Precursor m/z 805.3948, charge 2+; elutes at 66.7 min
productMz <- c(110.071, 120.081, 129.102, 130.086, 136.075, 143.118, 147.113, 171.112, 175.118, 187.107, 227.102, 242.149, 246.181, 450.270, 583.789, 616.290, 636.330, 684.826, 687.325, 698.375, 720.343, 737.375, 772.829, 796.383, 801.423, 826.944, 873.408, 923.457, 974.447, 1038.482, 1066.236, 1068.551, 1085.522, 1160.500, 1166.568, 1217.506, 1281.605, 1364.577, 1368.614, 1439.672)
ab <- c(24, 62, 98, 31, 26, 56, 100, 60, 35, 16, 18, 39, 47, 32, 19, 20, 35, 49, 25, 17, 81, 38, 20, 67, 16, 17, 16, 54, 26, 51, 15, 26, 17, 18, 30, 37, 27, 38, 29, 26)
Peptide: GLASDKDWTGEGFVK
P(correct): 0.99
Competing matches: n/a
PTMs: none | Molecular formula: C72H108N18O24 | Mass error: -2.1 ppm | Explained intensity: 76% | Cleavages seen: 11 of 14 | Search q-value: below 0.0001 | Residues the ladder does not order: G1-L2, G10-E11, G12-F13
Interpreted peaks:
y1: 147.113
y2: 246.181
y4: 450.270
y6: 636.330
y7: 737.375
y8: 923.457
y9: 1038.482
y10: 1166.568
y10^2: 583.789
y11: 1281.605
y12: 1368.614
y12^2: 684.826
y13: 1439.672
y13^2: 720.343
b2: 171.112
b3: 242.149
b7: 687.325
b8: 873.408
b9: 974.447
b11: 1160.500
y1-H2O: 129.102
y1-NH3: 130.086
a2: 143.118
precursor-H2O^2: 796.383
imm F: 120.081

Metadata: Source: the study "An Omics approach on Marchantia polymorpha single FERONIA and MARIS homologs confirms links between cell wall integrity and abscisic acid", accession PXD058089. The sample was obtained from Marchantia polymorpha. Thalli with rhizoids ground, urea/DTT extraction, chloroform-methanol precipitation, trypsin digest; pooled library SCX StageTip fractionation; EASY-nLC 1200 C18 nanoLC, Q Exactive Plus, data-dependent Top15 HCD. Experimental condition: run type: fraction series; material: thallus with rhizoids; pooled conditions: Tak-1, Tak-2, Mpfer-1, Mpmri-1; extract: strong cation exchange fractionation; fraction: SCX fraction 8. The digest was prepared with trypsin. Spectra were recorded on Q Exactive Plus using HCD fragmentation.